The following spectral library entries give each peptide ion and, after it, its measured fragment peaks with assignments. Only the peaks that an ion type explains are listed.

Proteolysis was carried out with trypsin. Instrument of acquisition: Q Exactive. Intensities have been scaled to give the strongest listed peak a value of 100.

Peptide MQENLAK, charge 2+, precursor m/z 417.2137
'84.045': 6.1 immonium E-H2O
'84.081': 21.7 immonium K-NH3
'86.097': 29.9 immonium L/I
'101.072': 3.4 immonium Q
'102.055': 2.3 immonium E
'104.053': 100.0 immonium M
'129.103': 22.4 y1-H2O
'130.087': 12.6 y1-NH3
'147.113': 19.0 y1
'200.139': 4.2 y2-H2O
'218.150': 15.1 y2
'228.135': 3.0 internal NL
'243.080': 5.2 b2-NH3
'244.094': 8.8 internal EN
'258.109': 3.8 internal QE
'260.107': 8.2 b2
'331.235': 4.7 y3
'339.167': 5.5 internal ENL-H2O
'342.688': 3.7 y6-H2O++
'357.177': 7.2 internal ENL
'372.152': 3.2 internal QEN
'428.251': 2.7 y4-NH3
'445.277': 8.1 y4
'503.193': 3.6 b4
'556.311': 5.7 y5-H2O
'574.320': 26.2 y5
'684.367': 4.8 y6-H2O
'685.354': 28.5 y6-NH3
'702.378': 19.3 y6
Certainty: high, 99%

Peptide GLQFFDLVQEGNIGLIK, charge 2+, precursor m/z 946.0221
'101.070': 58.1 immonium Q
'102.055': 8.0 immonium E
'120.081': 100.0 immonium F
'129.103': 30.4 y1-H2O
'130.087': 6.1 y1-NH3
'143.118': 13.0 a2
'147.113': 11.4 y1
'171.113': 12.1 b2
'260.197': 21.1 y2
'299.172': 33.0 b3
'373.281': 7.1 y3
'430.304': 23.6 y4
'714.448': 14.5 y7
'1298.738': 13.6 y12
Certainty: high, 99%